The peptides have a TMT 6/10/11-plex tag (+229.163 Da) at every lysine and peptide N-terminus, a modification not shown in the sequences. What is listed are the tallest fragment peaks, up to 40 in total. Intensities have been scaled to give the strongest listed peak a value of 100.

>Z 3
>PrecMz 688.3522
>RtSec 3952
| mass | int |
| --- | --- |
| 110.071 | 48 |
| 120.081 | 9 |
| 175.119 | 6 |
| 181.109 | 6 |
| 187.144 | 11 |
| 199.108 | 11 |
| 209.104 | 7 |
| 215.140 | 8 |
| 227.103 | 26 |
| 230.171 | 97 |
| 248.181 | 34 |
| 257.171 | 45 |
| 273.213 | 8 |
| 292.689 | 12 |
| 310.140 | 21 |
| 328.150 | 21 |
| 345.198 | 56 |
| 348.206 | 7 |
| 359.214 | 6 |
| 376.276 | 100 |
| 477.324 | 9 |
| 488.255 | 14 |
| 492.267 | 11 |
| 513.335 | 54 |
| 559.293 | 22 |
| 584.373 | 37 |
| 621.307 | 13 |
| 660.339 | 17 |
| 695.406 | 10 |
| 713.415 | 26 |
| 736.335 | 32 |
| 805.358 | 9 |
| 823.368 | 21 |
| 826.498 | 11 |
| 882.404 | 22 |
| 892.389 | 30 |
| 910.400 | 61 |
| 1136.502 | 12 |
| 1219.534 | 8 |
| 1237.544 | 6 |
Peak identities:
376.28 y1
513.34 y2
257.17 y2^2
584.37 y3
292.69 y3^2
713.42 y4
826.50 y5
345.20 b1
492.27 b2
621.31 b3
736.34 b4
823.37 b5
910.40 b6
1136.50 b8
1237.54 b9
695.41 y4-18
348.21 y4-18^2
805.36 b5-18
892.39 b6-18
1219.53 b9-18
882.40 a6
181.11 int. AH-28
187.14 int. TL-28
199.11 int. PE-28
209.10 int. AH
215.14 int. TL
227.10 int. PE
310.14 int. PET-18
328.15 int. PET
110.07 imm(H)
120.08 imm(F)
230.17 tag ion
Best match: N[Deamidated]FEDSSPETLEAHK - 0.99
Mods: deamidation on N1; Precursor error: +4.2 ppm; Bond coverage: 12 of 13; Taxon: Homo sapiens; Observed mass: 2062.035 Da; Residues the ladder does not order: P7-E8

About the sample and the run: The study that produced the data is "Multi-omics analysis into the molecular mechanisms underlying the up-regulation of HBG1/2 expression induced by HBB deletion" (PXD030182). This sample is of Homo sapiens origin. Sample details: strain: HUDEP2; material: cells; mixed conditions: wild type and HBB knockout. Digestion enzyme: trypsin. Run on LTQ Orbitrap, fragmented with HCD.